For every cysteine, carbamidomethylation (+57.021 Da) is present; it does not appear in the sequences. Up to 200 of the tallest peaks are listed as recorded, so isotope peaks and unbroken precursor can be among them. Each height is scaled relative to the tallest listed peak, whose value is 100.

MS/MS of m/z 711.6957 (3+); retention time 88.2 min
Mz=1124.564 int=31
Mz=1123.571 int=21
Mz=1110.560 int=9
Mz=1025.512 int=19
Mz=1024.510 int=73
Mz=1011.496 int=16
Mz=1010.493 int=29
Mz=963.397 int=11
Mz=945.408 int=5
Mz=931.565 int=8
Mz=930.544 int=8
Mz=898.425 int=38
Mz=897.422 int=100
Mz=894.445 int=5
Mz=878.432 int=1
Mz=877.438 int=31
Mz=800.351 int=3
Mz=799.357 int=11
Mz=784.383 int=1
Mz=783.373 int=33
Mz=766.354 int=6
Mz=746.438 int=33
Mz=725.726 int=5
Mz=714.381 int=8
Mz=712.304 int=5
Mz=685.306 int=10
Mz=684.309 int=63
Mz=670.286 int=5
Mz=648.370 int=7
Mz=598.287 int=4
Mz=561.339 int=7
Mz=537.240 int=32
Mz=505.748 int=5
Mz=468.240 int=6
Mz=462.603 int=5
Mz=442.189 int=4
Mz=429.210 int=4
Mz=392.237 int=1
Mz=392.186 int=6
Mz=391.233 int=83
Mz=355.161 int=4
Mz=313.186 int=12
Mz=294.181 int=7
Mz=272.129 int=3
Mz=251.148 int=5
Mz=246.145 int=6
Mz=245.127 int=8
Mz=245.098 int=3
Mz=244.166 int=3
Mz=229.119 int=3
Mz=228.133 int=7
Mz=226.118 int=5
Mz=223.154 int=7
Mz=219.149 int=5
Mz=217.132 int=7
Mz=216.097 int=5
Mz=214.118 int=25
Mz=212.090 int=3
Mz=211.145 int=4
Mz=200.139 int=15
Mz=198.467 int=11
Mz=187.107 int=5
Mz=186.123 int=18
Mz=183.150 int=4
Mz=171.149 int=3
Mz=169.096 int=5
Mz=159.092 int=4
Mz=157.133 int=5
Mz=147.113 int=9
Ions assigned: y1 = 147.113; y2 = 294.181; y3 = 391.233; y5 = 561.339; y6 = 648.370; y8 = 877.438; y9 = 1024.510; y10 = 1123.571; b2 = 251.148; b5 = 537.240; b6 = 684.309; b7 = 783.373; b7^2 = 392.186; b8 = 897.422; b9 = 1010.493; b9^2 = 505.748; b7-NH3 = 766.354; a2 = 223.154; internal LP-CO = 183.150; internal VN-CO = 186.123; internal NI-CO = 200.139; internal LP = 211.145; internal VN = 214.118; internal PF-CO = 217.132; internal NI = 228.133; internal PF = 245.127; y3+i = 392.237; b6+i = 685.306; b7+i = 784.383; b8+i = 898.425; b9+i = 1011.496; y9+i = 1025.512
First choice: HIGNDFVNIVFNDSGLPFK
Estimated probability: 0.99
Could also be: none close
Modified residues: none | Chemical formula: C99H145N25O28 | Monoisotopic mass: 2132.0691 Da | Mass error: -1.8 ppm | Bond coverage: 13 of 18 | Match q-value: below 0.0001 | Taxon: Sordaria macrospora | Measured neutral mass: 2132.065 Da | Order not shown by the fragments: H1-I2, G3-D5, N12-D13, G15-L16

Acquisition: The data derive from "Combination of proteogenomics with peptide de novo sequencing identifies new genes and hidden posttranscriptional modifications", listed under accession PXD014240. Sample origin: Sordaria macrospora. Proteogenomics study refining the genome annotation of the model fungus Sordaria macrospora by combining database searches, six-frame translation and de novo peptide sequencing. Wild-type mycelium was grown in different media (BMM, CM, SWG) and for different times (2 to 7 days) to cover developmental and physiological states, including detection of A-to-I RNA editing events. Digestion of the proteins employed trypsin.